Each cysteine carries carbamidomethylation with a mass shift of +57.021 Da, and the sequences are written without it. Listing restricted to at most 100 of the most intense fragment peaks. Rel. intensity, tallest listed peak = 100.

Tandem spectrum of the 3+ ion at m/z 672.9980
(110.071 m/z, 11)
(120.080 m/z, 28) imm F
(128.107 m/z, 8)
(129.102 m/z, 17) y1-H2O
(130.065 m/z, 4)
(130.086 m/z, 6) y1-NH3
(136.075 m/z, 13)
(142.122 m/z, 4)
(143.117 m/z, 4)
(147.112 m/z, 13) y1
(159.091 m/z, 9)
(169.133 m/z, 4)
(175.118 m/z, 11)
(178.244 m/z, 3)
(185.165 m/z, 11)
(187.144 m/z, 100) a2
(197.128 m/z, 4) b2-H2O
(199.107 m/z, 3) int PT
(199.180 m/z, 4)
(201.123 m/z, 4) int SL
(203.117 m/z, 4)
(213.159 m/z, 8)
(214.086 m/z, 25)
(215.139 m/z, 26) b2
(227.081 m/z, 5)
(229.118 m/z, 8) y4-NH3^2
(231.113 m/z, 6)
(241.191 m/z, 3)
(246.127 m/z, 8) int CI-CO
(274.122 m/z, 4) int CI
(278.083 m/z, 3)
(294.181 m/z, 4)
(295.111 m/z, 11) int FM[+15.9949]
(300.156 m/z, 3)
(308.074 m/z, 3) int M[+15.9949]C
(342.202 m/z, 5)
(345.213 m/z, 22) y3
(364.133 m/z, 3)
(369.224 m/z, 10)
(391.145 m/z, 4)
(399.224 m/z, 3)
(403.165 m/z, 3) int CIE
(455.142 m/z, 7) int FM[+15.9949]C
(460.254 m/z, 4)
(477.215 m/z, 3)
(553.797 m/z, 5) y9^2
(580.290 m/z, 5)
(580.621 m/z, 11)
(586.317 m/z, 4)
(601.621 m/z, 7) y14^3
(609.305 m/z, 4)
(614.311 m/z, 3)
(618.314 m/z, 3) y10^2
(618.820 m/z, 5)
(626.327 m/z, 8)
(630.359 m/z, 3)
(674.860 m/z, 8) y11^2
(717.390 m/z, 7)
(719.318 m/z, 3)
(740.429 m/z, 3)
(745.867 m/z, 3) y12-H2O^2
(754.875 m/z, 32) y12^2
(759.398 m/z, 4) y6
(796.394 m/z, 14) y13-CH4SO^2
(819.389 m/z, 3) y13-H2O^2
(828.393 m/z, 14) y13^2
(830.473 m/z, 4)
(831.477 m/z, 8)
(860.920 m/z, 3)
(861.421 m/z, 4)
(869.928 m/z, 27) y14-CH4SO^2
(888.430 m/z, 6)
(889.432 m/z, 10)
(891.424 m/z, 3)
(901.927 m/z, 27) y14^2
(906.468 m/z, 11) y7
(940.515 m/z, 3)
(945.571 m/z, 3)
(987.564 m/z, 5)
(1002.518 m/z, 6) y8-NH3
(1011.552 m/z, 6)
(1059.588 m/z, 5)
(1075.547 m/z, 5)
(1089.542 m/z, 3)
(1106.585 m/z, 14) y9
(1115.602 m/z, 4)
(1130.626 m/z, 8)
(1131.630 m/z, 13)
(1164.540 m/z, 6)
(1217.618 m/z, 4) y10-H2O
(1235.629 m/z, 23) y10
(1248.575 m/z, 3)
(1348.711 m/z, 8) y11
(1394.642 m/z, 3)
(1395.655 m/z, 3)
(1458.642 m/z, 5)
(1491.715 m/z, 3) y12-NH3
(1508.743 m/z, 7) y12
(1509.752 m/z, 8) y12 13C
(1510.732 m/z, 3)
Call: TIFM[+15.9949]CIESLFREEPTK (99%)
PTMs: oxidation on M4
Elemental formula: C89H141N21O28S2
Error: +1.3 ppm
Measured neutral mass: 2015.972 Da
Order not shown by the fragments: T1-I2, S8-L9, R11-E13, P14-T15

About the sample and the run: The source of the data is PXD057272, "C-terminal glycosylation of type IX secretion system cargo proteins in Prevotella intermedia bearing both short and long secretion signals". Organism of origin: Prevotella intermedia ATCC 25611 = DSM 20706. Recorded for this sample: strain: ATCC 25611; medium: brain-heart infusion and tryptic soy broth with hemin, vitamin K and cysteine; time: 24 h growth. enzyme=trypsin. The data come from Orbitrap Fusion Lumos.